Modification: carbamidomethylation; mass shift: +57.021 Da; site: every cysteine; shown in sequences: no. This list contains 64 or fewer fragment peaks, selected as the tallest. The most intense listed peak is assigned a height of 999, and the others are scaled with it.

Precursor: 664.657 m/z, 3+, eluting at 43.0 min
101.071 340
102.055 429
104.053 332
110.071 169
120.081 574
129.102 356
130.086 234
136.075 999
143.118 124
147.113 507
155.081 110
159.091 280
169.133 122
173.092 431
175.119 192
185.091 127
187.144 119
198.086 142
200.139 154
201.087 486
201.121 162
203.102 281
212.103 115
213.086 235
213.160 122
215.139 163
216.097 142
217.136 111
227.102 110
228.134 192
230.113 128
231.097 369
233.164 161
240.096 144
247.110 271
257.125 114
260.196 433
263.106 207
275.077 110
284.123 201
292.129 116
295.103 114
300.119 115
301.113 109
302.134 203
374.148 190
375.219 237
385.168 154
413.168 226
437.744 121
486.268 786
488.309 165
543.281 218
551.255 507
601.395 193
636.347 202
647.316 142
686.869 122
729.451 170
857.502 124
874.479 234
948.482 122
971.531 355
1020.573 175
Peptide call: TEATITSGEMPPNLGQAFK
Match probability: 0.90
PTMs: none
Calculated mass: 1990.9670 Da
Bonds covered: 5 of 18
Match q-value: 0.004
Fragment annotation:
- 147.11: y1
- 874.48: y8
- 437.74: y8 2+
- 971.53: y9
- 486.27: y9 2+
- 231.10: b2
- 302.13: b3
- 129.10: y1-H2O
- 130.09: y1-NH3
- 543.28: y10-NH3 2+
- 213.09: b2-H2O
- 284.12: b3-H2O
- 385.17: b4-H2O
- 203.10: a2
- 257.13: internal GQA
- 101.07: imm(Q)
- 102.06: imm(E)
- 104.05: imm(M)
- 120.08: imm(F)

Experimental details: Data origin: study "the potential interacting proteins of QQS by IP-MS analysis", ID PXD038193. Sample from Arabidopsis thaliana. Conditions of this sample: material: anthers; time: flower stage 12-15; genotype: wild type; extract: anti-FLAG immunoprecipitation. Protease used: trypsin. Run on LTQ, fragmented with HCD.